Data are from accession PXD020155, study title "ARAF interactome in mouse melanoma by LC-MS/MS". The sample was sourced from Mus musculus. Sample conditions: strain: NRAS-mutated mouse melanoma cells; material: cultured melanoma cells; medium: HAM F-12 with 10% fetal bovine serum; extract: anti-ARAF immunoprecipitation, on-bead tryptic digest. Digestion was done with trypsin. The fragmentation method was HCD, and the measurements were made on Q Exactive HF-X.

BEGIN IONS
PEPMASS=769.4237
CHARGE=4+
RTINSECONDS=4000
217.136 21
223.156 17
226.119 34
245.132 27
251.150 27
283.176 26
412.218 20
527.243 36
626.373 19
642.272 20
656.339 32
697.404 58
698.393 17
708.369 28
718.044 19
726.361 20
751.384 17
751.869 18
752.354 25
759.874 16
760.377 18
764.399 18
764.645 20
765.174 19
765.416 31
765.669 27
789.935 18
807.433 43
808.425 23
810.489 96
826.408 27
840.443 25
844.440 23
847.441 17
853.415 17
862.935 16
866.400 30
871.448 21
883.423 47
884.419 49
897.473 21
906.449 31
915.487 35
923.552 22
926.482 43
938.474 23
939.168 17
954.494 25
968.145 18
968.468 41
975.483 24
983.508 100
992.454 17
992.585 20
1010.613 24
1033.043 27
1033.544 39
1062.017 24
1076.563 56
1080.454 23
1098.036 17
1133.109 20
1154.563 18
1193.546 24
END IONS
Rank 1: ALRLGDAILSVNGTDLRQATHDQAVQALK
Assignment confidence: highly likely, 90%
Modified residues: none; Error: +0.8 ppm; Source protein: Beta-2-syntrophin (Sntb2, Q61235); Location: 136-164; Species: Mus musculus; Observed mass: 3073.666 Da
Fragment annotation:
y14^2	789.94
y15^2	847.44
y17^2	926.48
y18^2	983.51
y19^2	1033.04
y20^2	1076.56
y20^3	718.04
y21^2	1133.11
b6	626.37
b7	697.40
b8	810.49
b9	923.55
b10	1010.61
b26^3	915.49
b27^3	939.17
b10-H2O	992.59
precursor-NH3^4	765.17
y19^2 M+1	1033.54